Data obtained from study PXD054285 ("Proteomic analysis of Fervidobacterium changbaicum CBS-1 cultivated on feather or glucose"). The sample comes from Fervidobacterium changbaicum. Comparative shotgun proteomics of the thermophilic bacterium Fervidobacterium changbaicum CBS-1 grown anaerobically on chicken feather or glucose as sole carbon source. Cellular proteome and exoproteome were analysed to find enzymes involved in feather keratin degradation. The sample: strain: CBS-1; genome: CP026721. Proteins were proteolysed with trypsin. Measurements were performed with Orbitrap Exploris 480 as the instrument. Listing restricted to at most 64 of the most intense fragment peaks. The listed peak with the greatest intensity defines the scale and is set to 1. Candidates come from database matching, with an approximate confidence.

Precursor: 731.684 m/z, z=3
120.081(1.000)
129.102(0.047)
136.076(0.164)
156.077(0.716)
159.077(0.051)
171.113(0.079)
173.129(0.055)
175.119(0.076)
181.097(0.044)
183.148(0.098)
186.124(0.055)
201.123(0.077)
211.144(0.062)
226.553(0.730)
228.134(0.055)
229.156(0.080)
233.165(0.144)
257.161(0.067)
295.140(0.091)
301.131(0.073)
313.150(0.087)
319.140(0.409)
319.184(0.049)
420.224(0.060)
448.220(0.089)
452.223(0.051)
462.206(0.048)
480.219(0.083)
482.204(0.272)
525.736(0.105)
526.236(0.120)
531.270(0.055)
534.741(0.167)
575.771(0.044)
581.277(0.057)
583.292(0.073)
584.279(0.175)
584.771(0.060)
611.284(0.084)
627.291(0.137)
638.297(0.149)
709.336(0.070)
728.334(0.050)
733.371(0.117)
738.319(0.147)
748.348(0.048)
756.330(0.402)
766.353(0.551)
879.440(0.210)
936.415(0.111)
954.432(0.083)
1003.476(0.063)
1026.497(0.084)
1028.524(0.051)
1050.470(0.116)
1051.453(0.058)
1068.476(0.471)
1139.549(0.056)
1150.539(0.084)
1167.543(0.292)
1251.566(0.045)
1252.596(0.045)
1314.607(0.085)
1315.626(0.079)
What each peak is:
120.081	imm. F
136.076	imm. Y
156.077	y1
171.113	internal-LG
228.134	internal-AGV
295.140	internal-PTN-18
301.131	y2-18
313.150	internal-PTN
319.140	y2
452.223	a4
462.206	b4-18
480.219	b4
482.204	y3
525.736	b9-18^2
526.236	b9-17^2
534.741	b9^2
575.771	b10-17^2
581.277	y4
584.279	b10^2
627.291	b5
638.297	y5
709.336	y6
728.334	a6
738.319	b6-18
756.330	b6
766.353	y7
879.440	y8
936.415	b8-18
954.432	b8
1026.497	y9
1050.470	b9-18
1051.453	b9-17
1068.476	b9
1139.549	a10
1167.543	b10
1314.607	b11
Candidate: ENVHFEPTNVFLGAGVYYH
How sure: 99%
Molecular formula: C103H141N25O29
Monoisotopic mass: 2192.0327 Da
Bond coverage: 14 of 18
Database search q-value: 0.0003
Taxon: Fervidobacterium changbaicum
Specificity: one end was not made by the enzyme
Residues the ladder does not order: E1-H4, P7-T8